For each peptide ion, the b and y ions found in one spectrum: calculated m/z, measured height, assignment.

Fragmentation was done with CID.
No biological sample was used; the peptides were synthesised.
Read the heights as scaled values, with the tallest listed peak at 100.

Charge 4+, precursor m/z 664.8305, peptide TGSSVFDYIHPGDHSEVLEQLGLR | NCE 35
m=246.1084 i=2 [b_3];
m=288.2030 i=1 [y_2];
m=293.6872 i=1 [y_5(2+)];
m=333.1405 i=1 [b_4];
m=345.2245 i=10 [y_3];
m=358.2085 i=1 [y_6(2+)];
m=427.5701 i=1 [y_11(3+)];
m=432.2089 i=3 [b_5];
m=458.3085 i=5 [y_4];
m=464.2847 i=1 [y_8(2+)];
m=465.9124 i=1 [y_12(3+)];
m=484.9196 i=1 [y_13(3+)];
m=505.2284 i=1 [b_14(3+)];
m=517.2705 i=1 [y_14(3+)];
m=528.8060 i=1 [y_9(2+)];
m=534.2391 i=1 [b_15(3+)];
m=554.2589 i=1 [b_10(2+)];
m=562.9568 i=3 [y_15(3+)];
m=572.3220 i=2 [y_10(2+)];
m=577.2533 i=3 [b_16(3+)];
m=579.2773 i=1 [b_6];
m=586.3671 i=7 [y_5];
m=600.6515 i=1 [y_16(3+)];
m=602.7853 i=1 [b_11(2+)];
m=610.2761 i=4 [b_17(3+)];
m=631.2960 i=2 [b_12(2+)];
m=647.9708 i=3 [b_18(3+)];
m=655.0059 i=8 [y_17(3+)];
m=690.9850 i=3 [b_19(3+)];
m=693.3482 i=8 [y_18(3+)];
m=694.3043 i=2 [b_7];
m=698.3650 i=1 [y_12(2+)];
m=715.4097 i=10 [y_6];
m=726.8757 i=1 [y_13(2+)];
m=733.6711 i=3 [b_20(3+)];
m=742.3710 i=100 [y_19(3+)];
m=757.3389 i=1 [b_14(2+)];
m=771.3658 i=3 [b_21(3+)];
m=775.3939 i=47 [y_20(3+)];
m=775.4021 i=47 [y_14(2+)];
m=790.3730 i=1 [b_22(3+)];
m=800.8550 i=1 [b_15(2+)];
m=804.4045 i=43 [y_21(3+)];
m=828.4938 i=9 [y_7];
m=833.4152 i=78 [y_22(3+)];
m=843.9315 i=5 [y_15(2+)];
m=852.4224 i=15 [y_23(3+)];
m=857.3676 i=1 [b_8];
m=865.3763 i=1 [b_16(2+)];
m=900.4736 i=2 [y_16(2+)];
m=914.9105 i=4 [b_17(2+)];
m=927.5622 i=3 [y_8];
m=970.4517 i=1 [b_9];
m=971.4525 i=2 [b_18(2+)];
m=982.0052 i=1 [y_17(2+)];
m=1035.9738 i=1 [b_19(2+)];
m=1039.5187 i=2 [y_18(2+)];
m=1056.6047 i=1 [y_9];
m=1100.0031 i=3 [b_20(2+)];
m=1107.5105 i=1 [b_10];
m=1143.6368 i=1 [y_10];
m=1162.5872 i=1 [y_20(2+)];
m=1206.1031 i=1 [y_21(2+)];
m=1241.5979 i=1 [b_23(2+)];
m=1280.6957 i=1 [y_11];
m=1376.6117 i=1 [b_13];
m=1452.7441 i=1 [y_13];
m=1549.7969 i=1 [y_14]

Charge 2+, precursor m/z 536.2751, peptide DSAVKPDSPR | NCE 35
m=175.1190 i=4 [y_1];
m=203.0663 i=1 [b_2];
m=251.1370 i=1 [b_5(2+)];
m=272.1717 i=1 [y_2];
m=274.1034 i=26 [b_3];
m=286.1454 i=1 [y_5(2+)];
m=350.1928 i=15 [y_6(2+)];
m=357.1768 i=1 [b_7(2+)];
m=359.2037 i=44 [y_3];
m=373.1718 i=18 [b_4];
m=399.7271 i=6 [y_7(2+)];
m=400.6929 i=1 [b_8(2+)];
m=435.2456 i=14 [y_8(2+)];
m=449.2193 i=1 [b_9(2+)];
m=474.2307 i=3 [y_4];
m=478.7616 i=48 [y_9(2+)];
m=501.2667 i=1 [b_5];
m=571.2834 i=100 [y_5];
m=598.3195 i=2 [b_6];
m=699.3784 i=40 [y_6];
m=713.3464 i=35 [b_7];
m=798.4468 i=7 [y_7];
m=800.3785 i=1 [b_8];
m=869.4839 i=2 [y_8];
m=897.4312 i=1 [b_9]

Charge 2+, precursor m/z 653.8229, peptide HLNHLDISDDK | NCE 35
m=251.1503 i=40 [b_2];
m=262.1397 i=39 [y_2];
m=289.1450 i=1 [y_5(2+)];
m=308.1717 i=1 [b_5(2+)];
m=346.6585 i=1 [y_6(2+)];
m=365.1932 i=11 [b_3];
m=365.6852 i=11 [b_6(2+)];
m=377.1667 i=7 [y_3];
m=403.2005 i=1 [y_7(2+)];
m=422.2272 i=3 [b_7(2+)];
m=464.1987 i=26 [y_4];
m=471.7300 i=4 [y_8(2+)];
m=502.2521 i=9 [b_4];
m=523.2567 i=7 [b_9(2+)];
m=528.7515 i=2 [y_9(2+)];
m=577.2828 i=75 [y_5];
m=580.7702 i=26 [b_10(2+)];
m=585.2935 i=25 [y_10(2+)];
m=615.3362 i=19 [b_5];
m=692.3098 i=25 [y_6];
m=730.3631 i=72 [b_6];
m=805.3938 i=23 [y_7];
m=843.4471 i=31 [b_7];
m=930.4792 i=6 [b_8];
m=942.4527 i=36 [y_8];
m=1045.5061 i=59 [b_9];
m=1056.4956 i=100 [y_9];
m=1160.5331 i=23 [b_10];
m=1169.5797 i=12 [y_10]

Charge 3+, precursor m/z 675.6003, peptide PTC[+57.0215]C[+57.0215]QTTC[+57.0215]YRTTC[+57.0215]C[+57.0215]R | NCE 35
m=199.1077 i=1 [b_2];
m=248.0938 i=1 [y_3(2+)];
m=298.6176 i=1 [y_4(2+)];
m=335.1496 i=1 [y_2];
m=349.1414 i=1 [y_5(2+)];
m=359.1384 i=2 [b_3];
m=427.1920 i=1 [y_6(2+)];
m=495.1802 i=1 [y_3];
m=508.7237 i=3 [y_7(2+)];
m=519.1690 i=1 [b_4];
m=588.7390 i=5 [y_8(2+)];
m=596.2279 i=1 [y_4];
m=639.2628 i=13 [y_9(2+)];
m=647.2276 i=2 [b_5];
m=664.7626 i=1 [b_10(2+)];
m=689.7867 i=17 [y_10(2+)];
m=697.2756 i=2 [y_5];
m=715.2865 i=1 [b_11(2+)];
m=748.2753 i=1 [b_6];
m=753.8160 i=19 [y_11(2+)];
m=765.8104 i=1 [b_12(2+)];
m=833.8313 i=47 [y_12(2+)];
m=845.8257 i=1 [b_13(2+)];
m=849.3229 i=1 [b_7];
m=853.3767 i=1 [y_6];
m=913.8466 i=100 [y_13(2+)];
m=964.3704 i=50 [y_14(2+)];
m=1009.3536 i=1 [b_8];
m=1016.4401 i=1 [y_7];
m=1172.4169 i=1 [b_9];
m=1176.4707 i=1 [y_8];
m=1328.5181 i=1 [b_10]